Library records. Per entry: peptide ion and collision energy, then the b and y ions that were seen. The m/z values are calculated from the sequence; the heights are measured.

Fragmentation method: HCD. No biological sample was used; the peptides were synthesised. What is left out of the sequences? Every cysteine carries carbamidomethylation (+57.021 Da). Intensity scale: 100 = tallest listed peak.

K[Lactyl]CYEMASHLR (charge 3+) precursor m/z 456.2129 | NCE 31
(175.12,64) y_1
(213.13,7) y_3++
(256.65,16) y_4++
(288.20,22) y_2
(292.17,8) y_5++
(357.69,7) y_6++
(422.21,2) y_7++
(425.26,100) y_3
(503.74,7) y_8++
(512.29,42) y_4
(583.33,24) y_5
(583.76,2) y_9++
(714.37,21) y_6
(843.41,12) y_7
(855.34,1) b_6
(1006.48,4) y_8

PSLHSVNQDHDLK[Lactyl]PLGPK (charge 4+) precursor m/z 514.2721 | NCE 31
(147.11,30) y_1
(185.09,17) b_2
(218.12,33) b_4++
(244.17,42) y_2
(256.17,19) y_5++
(261.64,38) b_5++
(298.18,65) b_3
(301.19,55) y_3
(311.17,12) b_6++
(356.22,5) y_6++
(368.19,13) b_7++
(372.51,2) b_10+++
(410.85,15) b_11+++
(414.27,14) y_4
(432.22,1) b_8++
(435.24,29) b_4
(448.55,3) b_12+++
(470.28,10) y_8++
(489.74,7) b_9++
(511.32,100) y_5
(522.27,21) b_5
(538.81,6) y_9++
(586.30,40) y_15+++
(596.32,12) y_10++
(604.31,1) b_16+++
(615.78,24) b_11++
(621.34,9) b_6
(653.01,19) y_17+++
(660.35,6) y_11++
(672.32,43) b_12++
(711.44,25) y_6
(717.37,49) y_12++
(735.38,3) b_7
(766.91,10) y_13++
(772.38,17) b_13++
(810.42,31) y_14++
(824.52,21) y_7
(863.44,5) b_8
(877.45,2) b_15++
(878.95,5) y_15++
(939.55,14) y_8
(978.46,1) b_9
(1076.61,6) y_9
(1191.64,2) y_10

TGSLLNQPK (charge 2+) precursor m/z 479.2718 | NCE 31
(147.11,100) y_1
(159.08,44) b_2
(244.17,22) y_2
(246.11,17) b_3
(356.72,6) y_6++
(359.19,23) b_4
(372.22,3) y_3
(486.27,18) y_4
(599.35,38) y_5
(712.44,15) y_6
(714.38,7) b_7
(799.47,8) y_7
(856.49,2) y_8

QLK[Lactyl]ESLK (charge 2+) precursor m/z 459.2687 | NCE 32
(147.11,100) y_1
(242.15,15) b_2
(260.20,29) y_2
(338.70,33) y_5++
(347.23,60) y_3
(395.24,4) y_6++
(442.27,13) b_3
(476.27,70) y_4
(571.31,5) b_4
(676.39,75) y_5
(771.42,7) b_6
(789.47,14) y_6

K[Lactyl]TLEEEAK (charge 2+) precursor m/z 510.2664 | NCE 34
(147.11,70) y_1
(218.15,53) y_2
(302.17,30) b_2
(347.19,14) y_3
(415.26,10) b_3
(476.24,28) y_4
(544.30,6) b_4
(605.28,33) y_5
(673.34,8) b_5
(718.36,100) y_6
(802.38,18) b_6
(819.41,87) y_7

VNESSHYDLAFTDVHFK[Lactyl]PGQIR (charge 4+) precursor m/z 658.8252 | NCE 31
(175.12,27) y_1
(214.12,56) b_2
(285.67,5) y_5++
(288.20,3) y_2
(327.65,1) b_6++
(343.16,4) b_3
(352.20,2) y_8+++
(385.73,1) y_6++
(416.26,3) y_3
(466.69,6) b_8++
(473.28,2) y_4
(506.27,7) y_12+++
(517.23,2) b_5
(523.23,2) b_9++
(527.79,68) y_8++
(570.34,100) y_5
(572.59,6) b_15+++
(577.33,72) y_9++
(634.84,14) y_10++
(654.28,5) b_6
(685.36,28) y_11++
(706.03,16) y_17+++
(735.04,3) y_18+++
(758.90,45) y_12++
(764.05,3) y_19+++
(770.45,41) y_6
(794.42,31) y_13++
(807.06,20) y_20+++
(817.35,5) b_7
(820.06,2) b_21+++
(845.08,52) y_21+++
(850.96,16) y_14++
(858.39,3) b_15++
(908.47,29) y_15++
(917.52,82) y_7
(932.37,13) b_8
(990.00,35) y_16++
(1045.46,5) b_9
(1054.58,24) y_8
(1058.53,7) y_17++
(1102.05,4) y_18++
(1116.50,5) b_10
(1153.65,5) y_9
(1268.67,2) y_10
(1369.72,3) y_11
(1479.64,1) b_13
(1587.83,1) y_13
(1700.91,1) y_14
(1815.94,2) y_15

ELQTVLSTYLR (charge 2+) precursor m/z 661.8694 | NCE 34
(175.12,33) y_1
(243.13,9) b_2
(288.20,7) y_2
(371.19,7) b_3
(451.27,5) y_3
(472.24,4) b_4
(552.31,15) y_4
(639.35,47) y_5
(752.43,100) y_6
(851.50,38) y_7
(952.55,59) y_8
(1080.60,20) y_9
(1193.69,2) y_10

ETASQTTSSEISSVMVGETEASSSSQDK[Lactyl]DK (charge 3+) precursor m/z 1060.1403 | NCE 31
(147.11,27) y_1
(262.14,37) y_2
(302.13,23) b_3
(389.17,12) b_4
(440.21,3) y_7++
(462.26,41) y_3
(517.23,22) b_5
(562.76,3) y_10++
(577.28,47) y_4
(618.27,13) b_6
(705.34,20) y_5
(742.32,5) y_13++
(770.83,15) y_14++
(792.37,52) y_6
(806.35,13) b_8
(879.41,98) y_7
(893.38,6) b_9
(966.44,91) y_8
(978.94,3) y_18++
(1022.43,25) b_10
(1053.47,100) y_9
(1124.51,66) y_10
(1135.51,10) b_11
(1222.54,11) b_12
(1230.55,11) y_23++
(1253.55,31) y_11
(1309.58,3) b_13
(1354.60,21) y_12
(1408.64,9) b_14
(1483.64,8) y_13
(1539.68,4) b_15
(1540.66,56) y_14
(1638.75,4) b_16
(1639.73,17) y_15
(1956.87,1) y_18

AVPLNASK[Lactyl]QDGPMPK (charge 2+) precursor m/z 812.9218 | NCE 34
(147.11,10) y_1
(171.11,8) b_2
(244.17,89) y_2
(268.17,9) b_3
(375.21,4) y_3
(381.25,1) b_4
(472.26,10) y_4
(486.74,1) y_8++
(495.29,1) b_5
(529.28,87) y_5
(565.78,1) y_10++
(566.33,1) b_6
(622.80,2) y_11++
(644.31,25) y_6
(679.34,4) y_12++
(727.87,41) y_13++
(772.37,27) y_7
(777.40,1) y_14++
(972.48,30) y_8
(1059.51,73) y_9
(1130.55,55) y_10
(1244.59,100) y_11
(1357.68,26) y_12
(1454.73,24) y_13

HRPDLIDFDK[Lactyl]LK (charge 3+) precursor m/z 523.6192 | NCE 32
(147.11,36) y_1
(147.59,2) b_2++
(253.63,100) b_4++
(260.20,11) y_2
(294.17,17) b_2
(310.17,42) b_5++
(361.71,1) y_5++
(366.71,20) b_6++
(424.22,31) b_7++
(460.31,19) y_3
(497.76,1) b_8++
(506.25,58) b_4
(555.27,7) b_9++
(575.34,21) y_4
(589.82,1) y_9++
(619.33,65) b_5
(638.35,3) y_10++
(655.33,7) b_10++
(711.87,1) b_11++
(716.40,12) y_11++
(722.41,25) y_5
(732.42,5) b_6
(837.44,59) y_6
(847.44,11) b_7
(950.52,3) y_7
(994.51,1) b_8
(1109.54,4) b_9
(1178.63,1) y_9

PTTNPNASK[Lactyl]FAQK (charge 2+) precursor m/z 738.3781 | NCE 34
(147.11,15) y_1
(199.11,25) b_2
(275.17,5) y_2
(300.16,7) b_3
(346.21,10) y_3
(414.20,24) b_4
(493.28,23) y_4
(531.78,14) y_9++
(693.39,10) y_5
(780.43,19) y_6
(851.46,19) y_7
(965.51,14) y_8
(1062.56,100) y_9
(1176.60,14) y_10
(1277.65,12) y_11
(1378.70,7) y_12

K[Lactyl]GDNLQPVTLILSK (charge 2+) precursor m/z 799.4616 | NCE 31
(147.11,85) y_1
(234.14,42) y_2
(258.14,28) b_2
(347.23,40) y_3
(373.17,27) b_3
(460.31,20) y_4
(487.21,30) b_4
(573.40,9) y_5
(600.30,42) b_5
(626.35,2) b_11++
(674.44,22) y_6
(726.41,4) b_13++
(728.36,23) b_6
(773.51,1) y_7
(870.57,100) y_8
(998.62,28) y_9
(1025.53,2) b_9
(1111.71,6) y_10
(1225.75,4) y_11
(1340.78,17) y_12
(1364.78,3) b_12
(1397.80,7) y_13
(1451.81,5) b_13

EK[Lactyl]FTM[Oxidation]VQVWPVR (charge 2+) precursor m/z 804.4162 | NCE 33
(175.12,45) y_1
(274.19,7) y_2
(330.17,35) b_2
(371.24,100) y_3
(477.23,13) b_3
(526.26,4) b_8++
(557.32,59) y_4
(656.39,25) y_5
(784.45,38) y_6
(883.51,29) y_7
(952.44,5) b_7
(1030.55,6) y_8
(1131.60,10) y_9
(1278.67,7) y_10

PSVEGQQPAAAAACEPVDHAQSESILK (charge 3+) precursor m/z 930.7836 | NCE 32
(147.11,31) y_1
(185.09,39) b_2
(260.20,27) y_2
(284.16,27) b_3
(373.28,7) y_3
(413.20,46) b_4
(460.31,9) y_4
(470.22,5) b_5
(506.77,8) y_9++
(564.29,9) y_10++
(589.36,2) y_5
(598.28,26) b_6
(662.35,28) y_12++
(676.39,12) y_6
(726.34,48) b_7
(726.87,1) y_13++
(804.45,10) y_7
(806.89,9) y_14++
(823.39,3) b_8
(842.40,16) y_15++
(875.48,12) y_8
(877.92,10) y_16++
(913.44,17) y_17++
(948.96,11) y_18++
(958.43,2) b_19++
(965.47,6) b_10
(984.48,8) y_19++
(993.95,1) b_20++
(1012.54,14) y_9
(1033.00,100) y_20++
(1036.51,7) b_11
(1057.98,4) b_21++
(1097.03,6) y_21++
(1107.54,5) b_12
(1127.57,8) y_10
(1161.06,1) y_22++
(1178.58,6) b_13
(1189.57,25) y_23++
(1209.53,1) b_24++
(1226.64,2) y_11
(1254.10,8) y_24++
(1266.08,1) b_25++
(1303.63,1) y_25++
(1322.62,1) b_26++
(1323.69,48) y_12
(1338.61,2) b_14
(1347.15,1) y_26++
(1452.73,6) y_13
(1467.65,4) b_15
(1612.76,9) y_14
(1683.80,11) y_15
(1754.84,4) y_16
(1778.80,1) b_18
(1825.87,3) y_17
(1896.91,1) y_18
(1915.86,1) b_19
(1967.95,1) y_19